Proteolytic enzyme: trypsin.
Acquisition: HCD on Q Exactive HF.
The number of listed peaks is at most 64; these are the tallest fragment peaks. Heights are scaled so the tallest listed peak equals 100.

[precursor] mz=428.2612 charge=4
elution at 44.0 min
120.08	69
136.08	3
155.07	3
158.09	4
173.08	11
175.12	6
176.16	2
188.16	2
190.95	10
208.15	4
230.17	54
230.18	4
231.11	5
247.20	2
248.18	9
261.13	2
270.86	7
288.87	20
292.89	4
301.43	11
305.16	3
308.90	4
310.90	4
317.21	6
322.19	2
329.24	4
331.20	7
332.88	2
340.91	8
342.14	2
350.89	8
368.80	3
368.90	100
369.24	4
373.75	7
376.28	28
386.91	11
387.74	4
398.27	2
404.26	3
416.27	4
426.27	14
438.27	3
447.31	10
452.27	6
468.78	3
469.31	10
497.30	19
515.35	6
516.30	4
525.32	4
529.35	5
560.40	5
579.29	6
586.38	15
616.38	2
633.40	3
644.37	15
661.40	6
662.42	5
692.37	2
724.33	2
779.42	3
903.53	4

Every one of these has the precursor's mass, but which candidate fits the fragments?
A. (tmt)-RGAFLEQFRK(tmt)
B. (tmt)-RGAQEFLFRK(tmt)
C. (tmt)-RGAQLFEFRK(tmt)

A
For the b and y ions, the match counts are 10 for A, 2 for B and 2 for C.

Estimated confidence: very high, 99%
Peak assignments: 120.08 is immonium F, 230.17 is whole tag, 331.20 is b4²⁺, 376.28 is y1, 387.74 is b5²⁺, 404.26 is y4²⁺, 426.27 is b2-NH3, 452.27 is b6²⁺, 468.78 is y5²⁺, 497.30 is b3-NH3, 515.35 is y2-NH3, 516.30 is b7²⁺, 525.32 is y6²⁺, 633.40 is a4, 644.37 is b4-NH3, 661.40 is b4, 662.42 is y3-NH3, 903.53 is b6